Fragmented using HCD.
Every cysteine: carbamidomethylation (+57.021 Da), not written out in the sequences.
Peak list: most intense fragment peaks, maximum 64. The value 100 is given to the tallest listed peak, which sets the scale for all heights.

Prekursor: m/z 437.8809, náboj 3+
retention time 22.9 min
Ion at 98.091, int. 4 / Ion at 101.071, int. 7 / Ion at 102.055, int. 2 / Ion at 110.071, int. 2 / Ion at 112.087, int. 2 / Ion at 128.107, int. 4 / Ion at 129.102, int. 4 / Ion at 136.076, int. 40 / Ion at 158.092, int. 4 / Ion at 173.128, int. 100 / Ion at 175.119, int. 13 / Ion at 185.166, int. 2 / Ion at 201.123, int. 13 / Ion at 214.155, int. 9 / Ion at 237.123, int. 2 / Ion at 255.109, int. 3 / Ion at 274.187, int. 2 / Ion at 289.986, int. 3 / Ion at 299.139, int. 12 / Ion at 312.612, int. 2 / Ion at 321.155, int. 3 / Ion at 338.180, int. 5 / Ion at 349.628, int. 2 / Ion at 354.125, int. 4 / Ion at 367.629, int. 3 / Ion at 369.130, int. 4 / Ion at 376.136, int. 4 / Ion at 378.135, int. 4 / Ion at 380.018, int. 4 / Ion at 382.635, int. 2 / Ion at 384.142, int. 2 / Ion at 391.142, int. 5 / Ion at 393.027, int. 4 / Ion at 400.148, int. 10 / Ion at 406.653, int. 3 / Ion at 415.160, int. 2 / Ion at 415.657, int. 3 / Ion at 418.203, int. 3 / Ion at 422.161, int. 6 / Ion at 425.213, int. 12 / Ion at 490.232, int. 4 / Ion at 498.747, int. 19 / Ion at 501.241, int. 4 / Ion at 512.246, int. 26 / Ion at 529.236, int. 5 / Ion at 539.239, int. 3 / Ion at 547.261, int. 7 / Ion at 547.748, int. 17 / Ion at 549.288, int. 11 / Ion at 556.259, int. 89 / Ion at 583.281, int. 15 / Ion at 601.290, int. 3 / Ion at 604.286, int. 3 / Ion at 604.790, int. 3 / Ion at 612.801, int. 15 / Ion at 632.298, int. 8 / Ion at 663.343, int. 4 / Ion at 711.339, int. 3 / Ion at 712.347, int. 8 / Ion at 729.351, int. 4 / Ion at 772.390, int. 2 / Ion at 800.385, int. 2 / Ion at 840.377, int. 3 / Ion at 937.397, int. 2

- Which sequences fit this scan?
  * SLDREQASSYR [99%]

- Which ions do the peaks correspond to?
  101.071 (immonium Q), 102.055 (immonium E), 112.087 (immonium R-NH3), 136.076 (immonium Y), 158.092 (y1-NH3), 173.128 (a2), 175.119 (y1), 201.123 (b2), 321.155 (y2-NH3), 338.180 (y2), 425.213 (y3), 490.232 (y8-NH3^2), 498.747 (y8^2), 512.246 (y4), 529.236 (int DREQ), 547.261 (y9-H2O^2), 547.748 (y9-NH3^2), 556.259 (y9^2), 583.281 (y5), 601.290 (b5), 604.286 (y10-NH3^2), 604.790 (y10-NH3^2 iso1), 612.801 (y10^2), 711.339 (y6), 729.351 (b6), 772.390 (a7), 800.385 (b7), 840.377 (y7)

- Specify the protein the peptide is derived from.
  Desmoglein-3 (DSG3, P32926), residues 224 to 234.